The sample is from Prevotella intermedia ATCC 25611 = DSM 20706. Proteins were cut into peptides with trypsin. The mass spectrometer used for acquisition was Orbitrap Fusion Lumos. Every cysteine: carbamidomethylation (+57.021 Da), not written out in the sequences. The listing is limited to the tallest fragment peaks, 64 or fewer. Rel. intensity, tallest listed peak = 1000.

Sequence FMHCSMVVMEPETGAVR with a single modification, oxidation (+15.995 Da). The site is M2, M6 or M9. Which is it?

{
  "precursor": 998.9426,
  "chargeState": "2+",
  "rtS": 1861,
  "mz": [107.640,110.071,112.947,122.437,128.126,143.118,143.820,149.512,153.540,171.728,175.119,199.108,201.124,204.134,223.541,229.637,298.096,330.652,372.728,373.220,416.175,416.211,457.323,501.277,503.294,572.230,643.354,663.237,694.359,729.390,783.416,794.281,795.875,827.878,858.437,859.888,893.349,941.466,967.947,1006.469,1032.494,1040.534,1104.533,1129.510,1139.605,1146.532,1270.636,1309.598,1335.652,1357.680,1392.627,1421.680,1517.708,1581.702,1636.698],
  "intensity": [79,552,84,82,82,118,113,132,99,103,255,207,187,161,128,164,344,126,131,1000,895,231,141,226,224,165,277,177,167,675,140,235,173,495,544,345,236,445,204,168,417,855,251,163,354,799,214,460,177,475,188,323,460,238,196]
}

Supporting ion data: b(6) at 794.281, b(7) at 893.349 and y(10) at 1104.533. Fit: M9, not M6. Putting the modification on M9 matches b(3) at 416.175, y(15)++ at 859.888 and y(13) at 1421.680; putting it on M2 does not. site: M9 | peptide: FMHCSMVVM(+15.99)EPETGAVR.

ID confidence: confident
Peaks accounted for: imm. H 110.071, y(1) 175.119, b(3) 416.175, y(5) 503.294, b(5) 663.237, y(7) 729.390, b(6) 794.281, y(8) 858.437, y(15)++ 859.888, b(7) 893.349, y(9)-CH4SO 941.466, y(10)-CH4SO 1040.534, y(10) 1104.533, y(11)-CH4SO 1139.605, y(13)-CH4SO 1357.680, y(13) 1421.680, y(14)-CH4SO 1517.708, y(14) 1581.702